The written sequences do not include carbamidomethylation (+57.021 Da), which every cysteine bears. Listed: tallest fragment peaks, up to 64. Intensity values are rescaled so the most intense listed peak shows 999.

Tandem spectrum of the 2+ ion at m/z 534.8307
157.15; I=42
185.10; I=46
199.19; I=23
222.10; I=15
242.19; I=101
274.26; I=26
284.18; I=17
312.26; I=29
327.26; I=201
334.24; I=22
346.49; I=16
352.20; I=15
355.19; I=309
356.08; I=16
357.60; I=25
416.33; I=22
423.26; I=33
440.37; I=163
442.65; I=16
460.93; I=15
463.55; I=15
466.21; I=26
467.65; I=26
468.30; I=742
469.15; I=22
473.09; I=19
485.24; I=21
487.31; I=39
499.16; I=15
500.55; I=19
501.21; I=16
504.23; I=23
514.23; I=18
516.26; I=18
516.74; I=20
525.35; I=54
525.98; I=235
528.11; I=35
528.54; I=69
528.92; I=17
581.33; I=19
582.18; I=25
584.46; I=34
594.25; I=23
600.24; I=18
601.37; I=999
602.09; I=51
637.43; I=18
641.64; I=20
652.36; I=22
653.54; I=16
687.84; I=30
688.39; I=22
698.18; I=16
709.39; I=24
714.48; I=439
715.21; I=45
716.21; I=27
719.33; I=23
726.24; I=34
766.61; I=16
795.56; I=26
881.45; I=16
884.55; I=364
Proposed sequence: ALGLLPVMVR
Estimated probability: 0.99
Chemical formula: C49H89N13O11S
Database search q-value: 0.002
From protein: DNA-directed RNA polymerase subunit beta (AB1Y20_014087, A0AB34IFF0)
Location: 106-115
Protein's organism: Prymnesium parvum
Measured neutral mass: 1067.647 Da
Residues the ladder does not order: A1-L2, V7-M8, V9-R10
Fragment assignments:
157.15; I=42 = unassigned
185.10; I=46 = b2
199.19; I=23 = unassigned
222.10; I=15 = unassigned
242.19; I=101 = b3
274.26; I=26 = y2
284.18; I=17 = unassigned
312.26; I=29 = unassigned
327.26; I=201 = a4
334.24; I=22 = unassigned
346.49; I=16 = unassigned
352.20; I=15 = unassigned
355.19; I=309 = b4
356.08; I=16 = b4 13C
357.60; I=25 = unassigned
416.33; I=22 = unassigned
423.26; I=33 = unassigned
440.37; I=163 = a5
442.65; I=16 = unassigned
460.93; I=15 = unassigned
463.55; I=15 = unassigned
466.21; I=26 = unassigned
467.65; I=26 = unassigned
468.30; I=742 = b5
469.15; I=22 = b5 13C
473.09; I=19 = unassigned
485.24; I=21 = unassigned
487.31; I=39 = y4-NH3
499.16; I=15 = unassigned
500.55; I=19 = unassigned
501.21; I=16 = unassigned
504.23; I=23 = y4
514.23; I=18 = unassigned
516.26; I=18 = unassigned
516.74; I=20 = unassigned
525.35; I=54 = unassigned
525.98; I=235 = precursor-H2O 2+
528.11; I=35 = unassigned
528.54; I=69 = unassigned
528.92; I=17 = unassigned
581.33; I=19 = unassigned
582.18; I=25 = unassigned
584.46; I=34 = unassigned
594.25; I=23 = unassigned
600.24; I=18 = unassigned
601.37; I=999 = y5
602.09; I=51 = unassigned
637.43; I=18 = unassigned
641.64; I=20 = unassigned
652.36; I=22 = unassigned
653.54; I=16 = unassigned
687.84; I=30 = unassigned
688.39; I=22 = unassigned
698.18; I=16 = unassigned
709.39; I=24 = unassigned
714.48; I=439 = y6
715.21; I=45 = unassigned
716.21; I=27 = unassigned
719.33; I=23 = unassigned
726.24; I=34 = unassigned
766.61; I=16 = unassigned
795.56; I=26 = b8
881.45; I=16 = unassigned
884.55; I=364 = y8

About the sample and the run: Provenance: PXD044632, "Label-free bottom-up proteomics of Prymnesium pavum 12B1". The biological material was derived from Prymnesium parvum. Protease for the digest: trypsin. Instrument: Orbitrap Fusion, CID. Fragment m/z values are accurate only to about 0.5.